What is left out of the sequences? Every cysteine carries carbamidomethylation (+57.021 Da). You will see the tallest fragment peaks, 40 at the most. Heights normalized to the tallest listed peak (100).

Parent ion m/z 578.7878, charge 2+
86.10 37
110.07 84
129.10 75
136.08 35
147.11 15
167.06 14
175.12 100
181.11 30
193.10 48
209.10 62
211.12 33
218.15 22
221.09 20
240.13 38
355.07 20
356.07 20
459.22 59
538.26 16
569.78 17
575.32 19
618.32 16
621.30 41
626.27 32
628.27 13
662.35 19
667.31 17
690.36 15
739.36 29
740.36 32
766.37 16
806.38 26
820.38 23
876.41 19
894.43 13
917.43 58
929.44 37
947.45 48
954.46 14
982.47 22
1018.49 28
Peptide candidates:
* ARYVEAYER (prob. 90%)
Elemental formula: C51H77N15O16
Matched intensity: 24%
Species: Frankia alni
Neutral mass: 1155.561 Da
Residues the ladder does not order: A1-R2, Y7-E8
Annotated peaks:
m/z 175.12: y1
m/z 929.44: y7
m/z 136.08: Imm-Y
m/z 211.12: b2-NH3
m/z 982.47: b8
m/z 667.31: y5
m/z 569.78: prec-H2O++
m/z 538.26: y4
m/z 766.37: y6
m/z 690.36: b6
Likely also present: TMGHAGAIVSGSSGTAQAK [z=3] - y1 147.11, y2 218.15, y6 575.32, b7 626.27, y7 662.35, b8 739.36

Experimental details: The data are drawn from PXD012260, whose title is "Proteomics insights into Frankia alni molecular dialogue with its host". The origin of the sample is Frankia alni ACN14a. Recorded for this sample: strain: ACN14a. The protease here was trypsin. Source instrument: Q Exactive.